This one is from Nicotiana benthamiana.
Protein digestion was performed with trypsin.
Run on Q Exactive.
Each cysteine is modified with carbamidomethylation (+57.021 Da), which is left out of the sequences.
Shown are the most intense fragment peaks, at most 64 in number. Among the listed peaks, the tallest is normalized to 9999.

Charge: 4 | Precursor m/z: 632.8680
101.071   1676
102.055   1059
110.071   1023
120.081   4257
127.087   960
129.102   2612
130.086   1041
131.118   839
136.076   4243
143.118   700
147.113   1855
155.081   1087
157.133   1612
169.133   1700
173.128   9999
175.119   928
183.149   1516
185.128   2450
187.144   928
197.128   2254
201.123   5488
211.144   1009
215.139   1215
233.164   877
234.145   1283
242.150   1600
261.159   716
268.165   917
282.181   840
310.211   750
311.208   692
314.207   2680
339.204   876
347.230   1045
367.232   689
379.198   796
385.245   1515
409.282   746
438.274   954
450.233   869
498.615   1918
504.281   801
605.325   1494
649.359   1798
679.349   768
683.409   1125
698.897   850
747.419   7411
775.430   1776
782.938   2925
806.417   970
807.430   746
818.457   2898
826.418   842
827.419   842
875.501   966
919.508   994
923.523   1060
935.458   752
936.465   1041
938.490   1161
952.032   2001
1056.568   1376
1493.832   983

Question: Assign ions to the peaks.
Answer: 101.071 immonium Q, 110.071 immonium H, 127.087 int GP-CO, 129.102 y1-H2O, 130.086 y1-NH3, 147.113 y1, 155.081 int GP, 157.133 int LA-CO, 169.133 int PV-CO, 173.128 a2, 183.149 int PL-CO, 185.128 int LA, 187.144 int LT-CO, 197.128 int PV, 201.123 b2, 211.144 int PL, 215.139 int LT, 234.145 y2, 242.150 int LQ, 268.165 int GPL, 282.181 int PLA, 310.211 int PVL, 314.207 b3, 339.204 int GPLA, 347.230 y3, 367.232 b4-H2O, 385.245 b4, 438.274 int PVLQ, 498.615 y13^3+, 649.359 y11^2+, 683.409 b7, 698.897 y12^2+, 747.419 y13^2+, 782.938 y14^2+, 818.457 y15^2+, 919.508 y8, 923.523 y17^2+, 952.032 y18^2+, 1056.568 y9, 1493.832 y13

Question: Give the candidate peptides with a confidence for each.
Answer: SLLALQGPLAAPVLQHLTKDDLSK
Certainty: very high
Other candidates: none

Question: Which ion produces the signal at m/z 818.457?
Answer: The m/z 818.457 peak is y15^2+, meaning the last 15 residues (AAPVLQHLTKDDLSK), charge 2+.

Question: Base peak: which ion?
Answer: m/z 173.128 is assigned as a2, that is, the first 2 residues (SL), charge 1+, minus CO.

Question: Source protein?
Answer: Aminomethyltransferase (LOC104231511, A0A1U7X8P5, Nicotiana sylvestris), residues 181 to 204 (not unique: other genes encoding it, 1).